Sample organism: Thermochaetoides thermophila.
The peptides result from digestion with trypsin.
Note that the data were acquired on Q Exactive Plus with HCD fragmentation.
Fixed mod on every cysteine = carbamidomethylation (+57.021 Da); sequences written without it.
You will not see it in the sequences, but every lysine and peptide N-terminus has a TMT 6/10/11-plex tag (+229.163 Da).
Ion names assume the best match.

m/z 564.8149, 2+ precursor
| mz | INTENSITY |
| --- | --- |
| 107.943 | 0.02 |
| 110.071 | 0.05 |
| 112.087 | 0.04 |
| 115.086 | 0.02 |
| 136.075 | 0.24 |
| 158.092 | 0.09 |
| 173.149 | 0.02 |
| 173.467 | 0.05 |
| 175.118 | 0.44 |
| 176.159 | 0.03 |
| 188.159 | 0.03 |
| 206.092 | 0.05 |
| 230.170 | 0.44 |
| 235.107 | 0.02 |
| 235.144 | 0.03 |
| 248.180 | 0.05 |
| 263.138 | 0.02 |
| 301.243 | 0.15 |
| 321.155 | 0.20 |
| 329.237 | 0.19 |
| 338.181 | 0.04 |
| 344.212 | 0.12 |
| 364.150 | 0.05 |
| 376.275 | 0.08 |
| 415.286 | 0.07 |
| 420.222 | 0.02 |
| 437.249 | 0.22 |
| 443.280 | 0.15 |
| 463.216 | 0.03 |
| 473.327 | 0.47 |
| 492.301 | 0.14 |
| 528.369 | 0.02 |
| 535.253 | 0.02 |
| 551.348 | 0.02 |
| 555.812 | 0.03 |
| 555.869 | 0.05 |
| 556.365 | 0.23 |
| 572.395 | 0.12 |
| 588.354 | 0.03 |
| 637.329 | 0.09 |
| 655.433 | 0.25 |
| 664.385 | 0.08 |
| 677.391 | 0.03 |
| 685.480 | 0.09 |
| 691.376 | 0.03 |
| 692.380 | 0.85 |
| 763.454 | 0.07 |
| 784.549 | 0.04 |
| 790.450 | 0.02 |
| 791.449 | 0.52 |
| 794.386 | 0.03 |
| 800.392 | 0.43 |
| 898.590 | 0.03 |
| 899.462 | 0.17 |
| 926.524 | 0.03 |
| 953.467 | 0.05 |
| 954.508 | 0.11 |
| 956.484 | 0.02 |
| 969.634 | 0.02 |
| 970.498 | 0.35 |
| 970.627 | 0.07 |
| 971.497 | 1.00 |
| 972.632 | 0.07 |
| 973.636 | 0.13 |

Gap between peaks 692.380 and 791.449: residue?
With a residue mass of 99.068, valine (V) matches the gap of 99.069.

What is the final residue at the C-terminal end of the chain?
Residue: arginine (R).

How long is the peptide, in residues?
The peptide has 7 residues.

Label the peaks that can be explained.
175.12 = y1; 338.18 = y2; 437.25 = y3; 637.33 = y5; 800.39 = y6; 329.24 = b1; 492.30 = b2; 692.38 = b4; 791.45 = b5; 954.51 = b6; 158.09 = y1-NH3; 321.16 = y2-NH3; 420.22 = y3-NH3; 301.24 = a1; 664.39 = a4; 763.45 = a5; 555.81 = parent-H2O^2+; 235.11 = int. YA; 235.14 = int. VY-CO; 263.14 = int. VY; 364.15 = int. YAE; 463.22 = int. YAEV; 112.09 = imm R-NH3; 136.08 = imm Y; 230.17 = tag ion

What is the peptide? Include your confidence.
VYAEVYR
Estimated probability: 98%

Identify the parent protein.
Methyltransferase-like protein (CTHT_0058360, G0SCT5, Chaetomium thermophilum), residues 154 to 160.

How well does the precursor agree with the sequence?
The error is -2.3 ppm, given a calculated m/z of 564.8162.

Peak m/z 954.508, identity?
The ion b6 gives the peak at m/z 954.508; it corresponds to the first 6 residues (VYAEVY), charge 1+.